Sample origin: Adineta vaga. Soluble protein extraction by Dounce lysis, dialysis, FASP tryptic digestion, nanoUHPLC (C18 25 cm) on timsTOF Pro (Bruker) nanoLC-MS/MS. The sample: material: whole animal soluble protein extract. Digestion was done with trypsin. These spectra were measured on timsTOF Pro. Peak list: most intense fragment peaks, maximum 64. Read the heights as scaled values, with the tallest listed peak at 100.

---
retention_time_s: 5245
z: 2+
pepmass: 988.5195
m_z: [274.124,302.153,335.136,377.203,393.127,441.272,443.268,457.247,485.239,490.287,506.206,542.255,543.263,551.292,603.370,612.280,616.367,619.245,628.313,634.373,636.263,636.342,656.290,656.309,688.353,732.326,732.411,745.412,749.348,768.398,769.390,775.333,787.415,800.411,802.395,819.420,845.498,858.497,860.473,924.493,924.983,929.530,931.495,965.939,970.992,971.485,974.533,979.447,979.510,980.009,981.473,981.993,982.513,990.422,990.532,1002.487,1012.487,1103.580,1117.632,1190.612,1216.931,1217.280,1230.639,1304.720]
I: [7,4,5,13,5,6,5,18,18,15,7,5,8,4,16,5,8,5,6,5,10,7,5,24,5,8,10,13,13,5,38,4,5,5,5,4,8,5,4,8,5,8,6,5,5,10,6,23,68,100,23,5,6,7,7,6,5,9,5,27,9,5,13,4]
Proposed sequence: QPLYGNISEELQ[Deamidated]LLTEK - confident
Formula: C88H142N20O31 | Mass error: +4.8 ppm | Explained intensity: 53% | Bond coverage: 10 of 16 | Observed mass: 1975.024 Da | Order not fixed by the main ion series: P2-L3, Y4-I7, T15-K17
Identified fragments:
| m/z | ion |
|---|---|
| 335.136 | int. YGN |
| 377.203 | y3 |
| 485.239 | b4-NH3 |
| 490.287 | y4 |
| 542.255 | b5-NH3 |
| 603.370 | y5 |
| 656.309 | b6-NH3 |
| 732.411 | y6 |
| 768.398 | b7-H2O |
| 769.390 | b7-NH3 |
| 819.420 | y14²⁺ |
| 845.498 | y7 |
| 924.493 | y16²⁺ |
| 974.533 | y8 |
| 979.510 | parent-H2O²⁺ |
| 980.009 | parent-NH3²⁺ |
| 1002.487 | b9 |
| 1103.580 | y9 |
| 1190.612 | y10 |